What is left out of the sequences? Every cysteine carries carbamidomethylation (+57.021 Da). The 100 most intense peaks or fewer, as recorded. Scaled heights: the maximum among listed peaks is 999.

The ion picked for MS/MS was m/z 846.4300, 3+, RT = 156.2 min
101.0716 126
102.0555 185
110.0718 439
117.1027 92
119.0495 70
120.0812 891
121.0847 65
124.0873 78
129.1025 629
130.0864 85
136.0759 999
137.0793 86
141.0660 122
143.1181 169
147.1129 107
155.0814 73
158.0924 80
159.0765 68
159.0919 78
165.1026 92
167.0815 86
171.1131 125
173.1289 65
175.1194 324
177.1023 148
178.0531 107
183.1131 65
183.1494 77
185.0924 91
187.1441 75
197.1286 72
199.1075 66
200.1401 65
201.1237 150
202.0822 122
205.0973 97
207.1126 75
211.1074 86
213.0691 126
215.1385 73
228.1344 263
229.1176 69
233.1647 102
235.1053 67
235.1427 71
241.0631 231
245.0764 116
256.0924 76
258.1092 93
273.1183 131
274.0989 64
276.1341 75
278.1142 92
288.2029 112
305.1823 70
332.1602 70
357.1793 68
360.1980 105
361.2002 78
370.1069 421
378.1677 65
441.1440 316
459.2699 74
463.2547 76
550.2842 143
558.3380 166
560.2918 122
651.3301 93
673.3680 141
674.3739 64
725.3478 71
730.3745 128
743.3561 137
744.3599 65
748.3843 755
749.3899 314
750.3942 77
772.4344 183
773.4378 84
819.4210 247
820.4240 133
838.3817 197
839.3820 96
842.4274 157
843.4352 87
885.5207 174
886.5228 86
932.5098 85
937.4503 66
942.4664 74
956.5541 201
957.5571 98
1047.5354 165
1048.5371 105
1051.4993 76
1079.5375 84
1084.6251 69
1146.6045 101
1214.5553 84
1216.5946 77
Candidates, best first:
1. VQETGDIVISNAYVDLAPTSGTSAK via the M+1 peak (0.75)
2. VQETGDIVISN(deam)AYVDLAPTSGTSAK (0.10)
The extra dalton could be deamidation or an isotope peak.
Protein: Peroxisomal multifunctional enzyme type 2 (HSD17B4, P51659); Location: 590-614; Organism: Homo sapiens
Marked peaks under the best match:
| m/z | ion |
|---|---|
| 136.0759 | Y immonium |
| 748.3843 | y8 |
| 129.1025 | y1-H2O |
| 749.3899 | y8 13C |
| 228.1344 | b2 |
| 819.4210 | y9 |
| 102.0555 | E immonium |
| 1047.5354 | y11 |
| 842.4274 | b8 |
| 201.1237 | y2-NH3 |
| 550.2842 | y6 |
| 743.3561 | b7 |
| 820.4240 | y9 13C |
| 273.1183 | internal SNA |
| 730.3745 | y8-H2O |
| 101.0716 | Q immonium |
| 147.1129 | y1 |
| 1048.5371 | y11 13C |
| 1146.6045 | y12 |
| 651.3301 | y7 |
| 843.4352 | b8 13C |
| 211.1074 | b2-NH3 |
| 137.0793 | Y immonium 13C |
| 932.5098 | y10 |
| 130.0864 | y1-NH3 |
| 750.3942 | y8 13C2 |
| 463.2547 | y5 |
| 725.3478 | b7-H2O |
| 305.1823 | y3 |
| 357.1793 | b3 |
| 378.1677 | internal YVD |
| 744.3599 | b7 13C |
| 200.1401 | a2 |

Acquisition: Sample origin: Homo sapiens. Recorded for this sample: material: peripheral blood mononuclear cells; treatment: untreated control; extract: nuclear proteins; method: Q Exactive LC-MS/MS. Protease: trypsin. MS/MS fragmentation: HCD.